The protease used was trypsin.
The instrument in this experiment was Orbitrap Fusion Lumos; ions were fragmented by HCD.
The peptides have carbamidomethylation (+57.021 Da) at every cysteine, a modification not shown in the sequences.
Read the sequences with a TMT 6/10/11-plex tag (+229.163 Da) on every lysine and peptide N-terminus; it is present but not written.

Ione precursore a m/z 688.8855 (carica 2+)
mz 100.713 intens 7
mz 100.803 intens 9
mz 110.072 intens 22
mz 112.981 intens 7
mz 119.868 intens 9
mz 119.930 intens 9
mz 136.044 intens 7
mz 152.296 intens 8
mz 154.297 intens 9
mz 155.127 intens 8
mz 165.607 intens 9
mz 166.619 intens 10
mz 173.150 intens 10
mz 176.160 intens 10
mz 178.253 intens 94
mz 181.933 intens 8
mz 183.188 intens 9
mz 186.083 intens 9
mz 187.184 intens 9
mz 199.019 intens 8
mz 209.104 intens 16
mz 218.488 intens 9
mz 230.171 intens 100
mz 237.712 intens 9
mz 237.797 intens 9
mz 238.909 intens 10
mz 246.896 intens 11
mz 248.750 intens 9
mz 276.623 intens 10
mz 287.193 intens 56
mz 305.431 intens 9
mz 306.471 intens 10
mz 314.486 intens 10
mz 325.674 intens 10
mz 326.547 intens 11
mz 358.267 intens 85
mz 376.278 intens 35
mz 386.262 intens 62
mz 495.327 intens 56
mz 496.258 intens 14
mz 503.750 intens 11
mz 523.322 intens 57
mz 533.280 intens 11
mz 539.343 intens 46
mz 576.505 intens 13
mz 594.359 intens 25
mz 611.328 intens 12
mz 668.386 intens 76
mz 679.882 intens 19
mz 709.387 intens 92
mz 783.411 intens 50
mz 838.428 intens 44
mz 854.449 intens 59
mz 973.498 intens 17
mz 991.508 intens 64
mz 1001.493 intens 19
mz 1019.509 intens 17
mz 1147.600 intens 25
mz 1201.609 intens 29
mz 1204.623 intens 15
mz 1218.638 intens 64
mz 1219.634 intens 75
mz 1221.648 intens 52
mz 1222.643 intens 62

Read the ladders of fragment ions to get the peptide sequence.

The precursor at m/z 688.8855, charge 2+, has a neutral mass of 1375.756 Da.

Start at 19.018 (water plus a proton) and follow the y series from the C-terminus:
y1 376.278: +357.260 = K(+229.16)
y2 539.343: +163.065 = Y
y3 668.386: +129.043 = E
y4 783.411: +115.025 = D
y5 854.449: +71.038 = A
y6 991.508: +137.059 = H
Remainder from the last y ion to MH+: 385.26 = a mass that would fit R, or G + V, after taking off the terminal +229.16

The b series is read from the N-terminus and starts from a proton (1.007):
b1 287.193: +286.186 = G with the terminal +229.16
b2 386.262: +99.069 = V
b3 523.322: +137.060 = H
b4 594.359: +71.037 = A
b5 709.387: +115.028 = D
b6 838.428: +129.041 = E
b7 1001.493: +163.065 = Y
Step from the last b ion to MH+ less water: 357.26 = K(+229.16)

For the matched peptide, GVHADEYK, the calculated mass is 1375.750 Da.

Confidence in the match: almost certain
What each peak is: 110.072 Imm-H, 209.104 int(HA), 230.171 cleaved tag, 287.193 b1, 358.267 a2, 376.278 y1, 386.262 b2, 495.327 a3, 496.258 y6++, 523.322 b3, 539.343 y2, 594.359 b4, 668.386 y3, 679.882 p-H2O++, 709.387 b5, 783.411 y4, 838.428 b6, 854.449 y5, 973.498 y6-H2O, 991.508 y6, 1001.493 b7